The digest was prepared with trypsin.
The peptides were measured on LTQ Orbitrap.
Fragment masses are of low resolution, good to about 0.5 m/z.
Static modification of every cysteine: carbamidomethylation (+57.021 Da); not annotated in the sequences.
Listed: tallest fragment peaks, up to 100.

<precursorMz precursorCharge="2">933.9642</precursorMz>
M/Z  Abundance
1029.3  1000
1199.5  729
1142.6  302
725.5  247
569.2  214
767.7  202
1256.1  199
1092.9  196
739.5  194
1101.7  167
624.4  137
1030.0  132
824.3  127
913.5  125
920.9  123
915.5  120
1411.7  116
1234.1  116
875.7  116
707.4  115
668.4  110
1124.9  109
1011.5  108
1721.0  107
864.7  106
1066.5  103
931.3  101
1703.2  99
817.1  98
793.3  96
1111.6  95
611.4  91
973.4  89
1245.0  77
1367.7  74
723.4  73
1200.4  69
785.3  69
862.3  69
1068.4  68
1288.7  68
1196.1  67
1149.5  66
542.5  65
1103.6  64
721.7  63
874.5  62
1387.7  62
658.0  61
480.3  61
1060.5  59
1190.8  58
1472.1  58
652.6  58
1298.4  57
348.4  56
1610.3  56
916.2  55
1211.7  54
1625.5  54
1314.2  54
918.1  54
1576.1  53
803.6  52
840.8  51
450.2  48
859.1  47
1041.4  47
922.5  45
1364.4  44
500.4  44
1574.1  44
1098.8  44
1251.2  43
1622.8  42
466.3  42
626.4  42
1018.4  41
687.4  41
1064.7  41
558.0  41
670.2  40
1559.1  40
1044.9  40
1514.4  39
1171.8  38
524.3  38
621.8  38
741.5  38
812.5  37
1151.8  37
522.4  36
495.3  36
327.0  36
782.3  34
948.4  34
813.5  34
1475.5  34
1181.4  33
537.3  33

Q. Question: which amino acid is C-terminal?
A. Lysine, K.

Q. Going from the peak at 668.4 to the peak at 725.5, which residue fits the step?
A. For a gap of 57.1, the match is glycine (G), with residue mass 57.0.

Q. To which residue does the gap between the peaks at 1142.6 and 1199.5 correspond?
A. The gap equals 56.9 and corresponds to glycine (G), which has a residue mass of 57.0.

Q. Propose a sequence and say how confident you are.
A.
1. AAVVDLVGLPS(+79.97)GEVDAFK (very strong)

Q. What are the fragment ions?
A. y4 480.3, b6 569.2, b7 668.4, b8-H2O 707.4, b8 725.5, y8-NH3 915.5, y9-H3PO4 931.3, y9-H2O 1011.5, y9 1029.3, y11-H3PO4 1101.7, y10 1142.6, b13-H3PO4 1190.8, y11 1199.5, y11 13C 1200.4, b13 1288.7, b14 1387.7, y13 1411.7, b17-H3PO4 1622.8, b17 1721.0